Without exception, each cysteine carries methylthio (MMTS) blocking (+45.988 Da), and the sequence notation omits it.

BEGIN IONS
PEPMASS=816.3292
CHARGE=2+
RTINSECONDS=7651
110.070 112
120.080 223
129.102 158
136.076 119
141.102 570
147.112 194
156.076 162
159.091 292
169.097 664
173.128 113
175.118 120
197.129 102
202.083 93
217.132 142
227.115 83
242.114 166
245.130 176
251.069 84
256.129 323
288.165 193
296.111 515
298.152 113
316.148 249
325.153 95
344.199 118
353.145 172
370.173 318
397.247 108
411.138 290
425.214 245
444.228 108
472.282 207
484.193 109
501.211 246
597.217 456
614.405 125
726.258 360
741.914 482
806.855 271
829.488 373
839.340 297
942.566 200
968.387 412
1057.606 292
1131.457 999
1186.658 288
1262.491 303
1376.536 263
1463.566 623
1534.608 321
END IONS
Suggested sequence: PASNMYELEWDCK
How sure: 99%
Modified residues: only the fixed ones | Molecular formula: C70H102N16O23S3 | Calculated monoisotopic mass: 1630.6466 Da | Bonds covered: 12 of 12 | From protein: Venom allergen/ancylostoma secreted protein-like 3 isoform 1 (G4XWX0) | Neutral mass: 1630.644 Da | Termini: one end was not made by the enzyme | Residues whose order the peaks leave open: none
Peak assignments: 147.112 -> y1+, 296.111 -> y2+, 411.138 -> y3+, 597.217 -> y4+, 726.258 -> y5+, 839.340 -> y6+, 968.387 -> y7+, 1131.457 -> y8+, 1262.491 -> y9+, 1376.536 -> y10+, 1463.566 -> y11+, 1534.608 -> y12+, 169.097 -> b2+, 256.129 -> b3+, 370.173 -> b4+, 501.211 -> b5+, 129.102 -> y1-H2O+, 353.145 -> b4-NH3+, 484.193 -> b5-NH3+, 141.102 -> a2+, 202.083 -> int(SN), 136.076 -> imm. Y, 159.091 -> imm. W

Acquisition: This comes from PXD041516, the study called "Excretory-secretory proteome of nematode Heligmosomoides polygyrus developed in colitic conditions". Species of origin: Heligmosomoides polygyrus bakeri. Cleavage enzyme: trypsin. Source instrument: LTQ Orbitrap Elite.